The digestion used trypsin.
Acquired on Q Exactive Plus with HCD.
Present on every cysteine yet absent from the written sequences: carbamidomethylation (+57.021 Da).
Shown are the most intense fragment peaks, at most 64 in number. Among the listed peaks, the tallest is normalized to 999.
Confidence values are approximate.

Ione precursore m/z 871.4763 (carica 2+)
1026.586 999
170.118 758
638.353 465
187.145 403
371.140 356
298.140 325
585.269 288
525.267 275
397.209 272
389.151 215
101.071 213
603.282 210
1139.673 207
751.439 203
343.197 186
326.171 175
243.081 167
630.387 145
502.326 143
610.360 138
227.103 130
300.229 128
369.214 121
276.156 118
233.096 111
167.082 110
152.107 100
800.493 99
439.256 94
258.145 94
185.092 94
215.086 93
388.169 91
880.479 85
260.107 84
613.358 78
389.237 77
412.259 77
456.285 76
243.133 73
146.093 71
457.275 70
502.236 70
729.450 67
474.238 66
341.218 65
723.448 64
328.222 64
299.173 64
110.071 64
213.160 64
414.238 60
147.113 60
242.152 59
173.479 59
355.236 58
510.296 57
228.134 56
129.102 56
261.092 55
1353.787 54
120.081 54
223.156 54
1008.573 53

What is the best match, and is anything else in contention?
EMQK[hydroxyisobutyryl]LPEAVQLIEK
Chance of being right: 0.90
Also possible: none close

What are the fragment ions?
147.113 (y1) | 276.156 (y2) | 389.237 (y3) | 502.326 (y4) | 630.387 (y5) | 729.450 (y6) | 800.493 (y7) | 1026.586 (y9) | 1139.673 (y10) | 1353.787 (y11) | 261.092 (b2) | 389.151 (b3) | 603.282 (b4) | 129.102 (y1-H2O) | 258.145 (y2-H2O) | 613.358 (y5-NH3) | 1008.573 (y9-H2O) | 243.081 (b2-H2O) | 371.140 (b3-H2O) | 585.269 (b4-H2O) | 233.096 (a2) | 298.140 (internal-PEA) | 299.173 (internal-AVQ) | 341.218 (internal-VQL) | 355.236 (internal-QLI) | 397.209 (internal-PEAV) | 412.259 (internal-AVQL) | 456.285 (internal-QK[hydroxyisobutyryl]L) | 474.238 (internal-MQK[hydroxyisobutyryl]) | 525.267 (internal-PEAVQ) | 638.353 (internal-PEAVQL) | 101.071 (imm Q)

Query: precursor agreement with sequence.
Compared with the calculated m/z (871.4739), the error amounts to +2.8 ppm.

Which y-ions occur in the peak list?
y1, y2, y3, y4, y5, y6, y7, y9, y10 and y11.